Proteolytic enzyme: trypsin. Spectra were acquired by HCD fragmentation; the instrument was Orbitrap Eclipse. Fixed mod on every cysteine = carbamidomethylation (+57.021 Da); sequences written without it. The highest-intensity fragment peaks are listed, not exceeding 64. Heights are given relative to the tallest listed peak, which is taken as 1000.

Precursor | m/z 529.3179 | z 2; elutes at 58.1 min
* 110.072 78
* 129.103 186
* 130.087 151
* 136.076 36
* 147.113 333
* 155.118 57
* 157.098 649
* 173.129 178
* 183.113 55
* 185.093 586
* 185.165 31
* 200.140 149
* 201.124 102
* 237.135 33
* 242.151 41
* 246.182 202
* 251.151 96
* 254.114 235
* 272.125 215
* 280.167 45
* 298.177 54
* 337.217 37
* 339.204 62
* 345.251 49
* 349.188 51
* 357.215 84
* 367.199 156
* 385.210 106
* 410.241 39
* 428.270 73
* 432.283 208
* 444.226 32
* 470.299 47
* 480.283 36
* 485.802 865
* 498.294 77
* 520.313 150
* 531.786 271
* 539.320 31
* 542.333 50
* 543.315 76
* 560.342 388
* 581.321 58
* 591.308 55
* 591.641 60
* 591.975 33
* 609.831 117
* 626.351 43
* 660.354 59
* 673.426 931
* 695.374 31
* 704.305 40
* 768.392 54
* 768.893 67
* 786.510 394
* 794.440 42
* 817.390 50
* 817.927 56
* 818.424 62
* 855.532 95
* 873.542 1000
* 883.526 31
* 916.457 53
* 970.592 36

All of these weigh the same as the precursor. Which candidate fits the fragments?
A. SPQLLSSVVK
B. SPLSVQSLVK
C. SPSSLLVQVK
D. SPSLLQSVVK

D.

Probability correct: 99%
Marked peaks: y1-18 129.103 | y1-17 130.087 | y1 147.113 | a2 157.098 | internal SL-28 173.129 | internal SL-18 183.113 | b2 185.093 | internal SL 201.124 | internal LQ 242.151 | y2 246.182 | b3-18 254.114 | b3 272.125 | internal PSL-18 280.167 | internal PSL 298.177 | y6(2+) 337.217 | y3 345.251 | a4 357.215 | b4-18 367.199 | b4 385.210 | y8-18(2+) 428.270 | y4 432.283 | a5 470.299 | b5-18 480.283 | y9(2+) 485.802 | b5 498.294 | prec-18(2+) 520.313 | internal PSLLQ 539.320 | y5-18 542.333 | y5-17 543.315 | y5 560.342 | b6 626.351 | y6 673.426 | b7-18 695.374 | y7 786.510 | b8-18 794.440 | y8-18 855.532 | y8 873.542 | y9 970.592